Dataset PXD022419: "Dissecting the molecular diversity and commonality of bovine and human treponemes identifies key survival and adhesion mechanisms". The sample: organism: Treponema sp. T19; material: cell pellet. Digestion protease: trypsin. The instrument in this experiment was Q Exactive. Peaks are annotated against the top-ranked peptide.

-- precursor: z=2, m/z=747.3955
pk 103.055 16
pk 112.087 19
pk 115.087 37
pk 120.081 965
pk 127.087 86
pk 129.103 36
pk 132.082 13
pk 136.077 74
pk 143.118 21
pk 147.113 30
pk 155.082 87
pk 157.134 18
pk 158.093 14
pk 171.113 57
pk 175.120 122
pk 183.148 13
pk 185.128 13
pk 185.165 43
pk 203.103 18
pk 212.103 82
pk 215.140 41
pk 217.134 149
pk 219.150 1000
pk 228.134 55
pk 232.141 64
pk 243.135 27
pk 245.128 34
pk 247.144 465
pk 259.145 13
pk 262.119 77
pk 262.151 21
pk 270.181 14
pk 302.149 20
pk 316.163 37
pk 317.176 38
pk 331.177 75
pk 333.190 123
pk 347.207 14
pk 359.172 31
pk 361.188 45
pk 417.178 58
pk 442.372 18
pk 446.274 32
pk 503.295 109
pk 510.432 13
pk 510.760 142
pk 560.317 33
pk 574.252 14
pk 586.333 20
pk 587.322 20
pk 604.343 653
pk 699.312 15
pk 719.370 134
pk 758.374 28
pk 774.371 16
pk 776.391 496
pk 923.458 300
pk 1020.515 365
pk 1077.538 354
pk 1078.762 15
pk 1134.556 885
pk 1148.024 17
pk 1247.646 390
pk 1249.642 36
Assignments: 175.120 -> y1+, 232.141 -> y2+, 333.190 -> y3+, 446.274 -> y4+, 503.295 -> y5+, 604.343 -> y6+, 719.370 -> y7+, 776.391 -> y8+, 923.458 -> y9+, 1020.515 -> y10+, 510.760 -> y10++, 1077.538 -> y11+, 1134.556 -> y12+, 1247.646 -> y13+, 247.144 -> b2+, 158.093 -> y1-NH3+, 316.163 -> y3-NH3+, 586.333 -> y6-H2O+, 587.322 -> y6-NH3+, 758.374 -> y8-H2O+, 219.150 -> a2+, 127.087 -> GP-CO internal, 143.118 -> IG-CO internal, 155.082 -> GP internal, 171.113 -> IG internal, 212.103 -> GGP internal, 215.140 -> LT internal, 217.134 -> PF-CO internal, 228.134 -> IGG internal, 245.128 -> PF internal, 270.181 -> VIG internal, 302.149 -> GPF internal, 359.172 -> GGPF internal, 417.178 -> PFGD internal, 112.087 -> immonium R-NH3, 120.081 -> immonium F
Shortlist:
1) FVIGGPFGDTGLTGR (99%)
Chemical formula: C68H104N18O20
Calculated mass: 1492.7674 Da
Precursor error: +6.0 ppm
Share of listed intensity explained: 90%
Bonds covered: 13 of 14
Source protein: S-adenosylmethionine synthase (metK, A0AA87NRU6)
Location: 237-251